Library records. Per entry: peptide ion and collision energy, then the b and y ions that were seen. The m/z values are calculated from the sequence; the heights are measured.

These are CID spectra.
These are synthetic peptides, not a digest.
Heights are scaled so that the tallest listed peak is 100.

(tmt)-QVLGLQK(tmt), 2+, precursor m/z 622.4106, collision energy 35
674.44|100 "y4"
787.52|93 "y5"
358.23|85 "b1"
886.59|78 "y6"
457.30|75 "b2"
570.38|58 "b3"
376.28|55 "y1"
504.33|38 "y2"
740.49|29 "b5"
868.55|23 "b6"
627.40|22 "b4"
617.42|3 "y3"

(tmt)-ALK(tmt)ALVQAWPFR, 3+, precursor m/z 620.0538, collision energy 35
627.42|100 "b8++"
591.90|91 "b7++"
478.34|87 "b5++"
605.32|68 "y4"
421.80|53 "b4++"
720.46|50 "b9++"
527.87|48 "b6++"
386.28|26 "b3++"
779.48|26 "y11++"
903.48|26 "y7"
419.24|25 "y3"
804.42|24 "y6"
676.36|19 "y5"
842.52|18 "b11++"
402.71|17 "y6++"
722.93|17 "y10++"
842.59|17 "b4"
301.21|9 "b1"
1016.57|8 "y8"
414.29|7 "b2"
768.99|7 "b10++"
1087.60|7 "y9"
1054.74|5 "b6"
771.55|4 "b3"
955.67|4 "b5"
1253.83|4 "b8"
508.79|3 "y8++"
175.12|2 "y1"
322.19|1 "y2"
452.25|1 "y7++"

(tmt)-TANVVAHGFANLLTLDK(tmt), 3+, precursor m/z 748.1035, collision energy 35
712.90|100 "b12++"
705.43|57 "y4"
656.35|48 "b11++"
729.42|40 "y11++"
934.02|36 "b16++"
376.28|32 "y1"
491.30|32 "y2"
714.43|31 "b5"
818.52|31 "y5"
769.44|25 "b13++"
604.39|23 "y3"
819.96|23 "b14++"
563.81|22 "b9++"
599.33|20 "b10++"
785.47|16 "b6"
876.50|16 "b15++"
1045.65|16 "y7"
490.28|11 "b8++"
922.53|11 "b7"
660.89|10 "y10++"
931.60|10 "y6"
461.77|9 "b7++"
615.37|7 "b4"
1116.68|7 "y8"
1320.77|6 "y10"
764.94|4 "y12++"
814.47|4 "y13++"
1263.75|4 "y9"
864.01|3 "y14++"
921.03|3 "y15++"
979.55|3 "b8"
516.30|2 "b3"
523.33|2 "y7++"
632.38|2 "y9++"
956.55|2 "y16++"
331.22|1 "b1"
409.76|1 "y5++"
466.30|1 "y6++"
558.84|1 "y8++"

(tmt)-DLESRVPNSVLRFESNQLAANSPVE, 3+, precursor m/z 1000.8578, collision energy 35
1285.68|100 "b21++"
1193.14|85 "b19++"
1329.20|74 "b22++"
1207.62|72 "y22++"
1228.66|65 "b20++"
936.51|40 "b14++"
1101.08|40 "b17++"
1157.62|34 "b18++"
587.32|32 "b3"
344.18|22 "y3"
345.20|22 "b1"
871.99|22 "b13++"
1037.05|20 "b16++"
798.46|15 "b12++"
1272.15|15 "y23++"
928.47|12 "y9"
458.28|11 "b2"
980.03|11 "b15++"
431.21|9 "y4"
929.53|9 "b6"
663.86|8 "b10++"
720.41|8 "b11++"
415.73|6 "b5++"
930.98|6 "y17++"
570.81|5 "b8++"
616.29|5 "y6"
674.36|5 "b4"
687.33|5 "y7"
830.46|5 "b5"
1036.52|5 "y19++"
1129.55|5 "y11"
1227.65|5 "b9"
1377.72|5 "b23++"
465.27|3 "b6++"
614.33|3 "b9++"
800.41|3 "y8"
1042.52|3 "y10"
1140.62|3 "b8"
1164.11|3 "y21++"
1427.26|3 "b24++"
545.26|2 "y5"
781.38|2 "y14++"
837.93|2 "y15++"
1326.72|2 "b10"
1405.66|2 "y13"

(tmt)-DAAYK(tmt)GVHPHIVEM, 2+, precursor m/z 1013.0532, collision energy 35
1300.74|100 "b8"
938.53|81 "b13++"
767.93|69 "b10++"
824.47|67 "b11++"
874.01|51 "b12++"
840.96|45 "y13++"
650.87|36 "b8++"
725.37|35 "y6"
1163.68|28 "b7"
1064.61|11 "b6"
628.31|9 "y5"
1680.91|8 "y13"
345.20|7 "b1"
1375.77|6 "y10"
378.17|4 "y3"
487.27|4 "b3"
582.34|4 "b7++"
862.42|4 "y7"
699.40|3 "b9++"
416.23|2 "b2"
769.92|2 "y11++"
1007.59|2 "b5"
1538.84|2 "y11"
1609.87|2 "y12"
805.44|1 "y12++"
1534.85|1 "b10"

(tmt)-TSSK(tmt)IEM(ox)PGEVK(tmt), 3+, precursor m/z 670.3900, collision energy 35
552.84|100 "b6++"
626.35|80 "b7++"
758.46|60 "y5"
475.34|20 "y2"
488.32|20 "b5++"
767.91|20 "b10++"

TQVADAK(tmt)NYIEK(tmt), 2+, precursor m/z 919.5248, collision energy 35
1438.83|100 "y8"
1252.77|75 "y6"
731.89|67 "b11++"
1220.65|67 "b9"
618.40|64 "y3"
400.22|63 "b4"
586.28|41 "b6"
376.28|26 "y1"
1608.94|19 "y10"
1462.77|18 "b11"
869.00|7 "y11++"
895.51|5 "y5"
804.97|4 "y10++"
472.27|2 "b7++"
755.44|2 "y9++"

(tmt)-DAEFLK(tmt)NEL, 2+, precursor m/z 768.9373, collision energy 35
703.39|100 "b8++"
638.87|35 "b7++"
581.85|33 "b6++"
992.60|26 "y6"
545.28|24 "b3"
732.45|20 "y4"
1192.68|20 "y8"
345.20|19 "b1"
692.35|17 "b4"
845.53|14 "y5"
805.43|13 "b5"
1121.64|11 "y7"
416.23|7 "b2"
1162.69|1 "b6"

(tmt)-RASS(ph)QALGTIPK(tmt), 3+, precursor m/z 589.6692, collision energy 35
473.33|100 "y2"
512.26|36 "b7++"
647.84|29 "b10++"
455.72|19 "b6++"
540.77|15 "b8++"
744.48|14 "y5"
376.28|7 "y1"
464.81|6 "y7++"
687.46|5 "y4"
857.57|4 "y6"
612.33|3 "y9++"
544.34|2 "b3"
696.37|2 "b11++"
711.34|2 "b4"
839.40|2 "b5"
237.17|1 "y2++"
420.20|1 "b5++"
429.29|1 "y6++"
457.31|1 "b2"
655.85|1 "y10++"
910.43|1 "b6"
928.60|1 "y7"
1023.52|1 "b7"